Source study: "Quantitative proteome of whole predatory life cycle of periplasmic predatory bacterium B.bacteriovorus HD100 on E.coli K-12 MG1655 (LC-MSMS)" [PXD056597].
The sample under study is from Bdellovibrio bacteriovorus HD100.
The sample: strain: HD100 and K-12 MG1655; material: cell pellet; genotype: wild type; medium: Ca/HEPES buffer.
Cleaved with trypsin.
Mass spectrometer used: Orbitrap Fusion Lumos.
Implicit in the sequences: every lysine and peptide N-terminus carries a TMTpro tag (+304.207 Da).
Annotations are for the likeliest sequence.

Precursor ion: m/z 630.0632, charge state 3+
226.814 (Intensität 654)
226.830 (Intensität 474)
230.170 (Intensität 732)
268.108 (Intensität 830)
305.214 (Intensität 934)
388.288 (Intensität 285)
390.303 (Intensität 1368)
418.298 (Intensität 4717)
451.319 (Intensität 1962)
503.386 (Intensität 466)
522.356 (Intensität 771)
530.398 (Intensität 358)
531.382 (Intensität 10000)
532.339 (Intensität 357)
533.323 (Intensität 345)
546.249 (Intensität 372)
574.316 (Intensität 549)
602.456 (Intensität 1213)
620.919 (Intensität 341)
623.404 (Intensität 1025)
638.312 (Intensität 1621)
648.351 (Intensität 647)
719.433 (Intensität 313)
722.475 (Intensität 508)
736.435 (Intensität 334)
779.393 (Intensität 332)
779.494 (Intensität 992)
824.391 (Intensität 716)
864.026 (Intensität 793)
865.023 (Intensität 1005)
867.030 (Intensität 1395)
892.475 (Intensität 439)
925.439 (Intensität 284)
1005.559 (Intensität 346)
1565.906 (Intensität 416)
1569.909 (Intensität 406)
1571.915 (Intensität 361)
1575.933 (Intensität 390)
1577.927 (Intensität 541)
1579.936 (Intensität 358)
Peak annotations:
451.319,y1
620.919,y5 2+
418.298,b1
533.323,b2
648.351,b3
779.393,b4
892.475,b5
1005.559,b6
719.433,b7 2+
390.303,a1
305.214,whole tag
Candidate: LDDMLLKK
Conf.: confident
Mods: only the fixed ones | Mass error: -0.4 ppm | Cleavages seen: 7 of 7 | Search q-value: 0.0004 | Source protein: Cysteine--tRNA ligase (cysS, Q6MKR7) | Taxon: Bdellovibrio bacteriovorus | Neutral mass: 1887.168 Da | Residues the ladder does not order: none
Apparently also in the isolation window: M(ox)GEWTWGVTAK/3 at m/z 630.67, with y2 522.356, y3 623.404, b3 638.312, y4 722.475, y5 779.494, b4 824.391, b5 925.439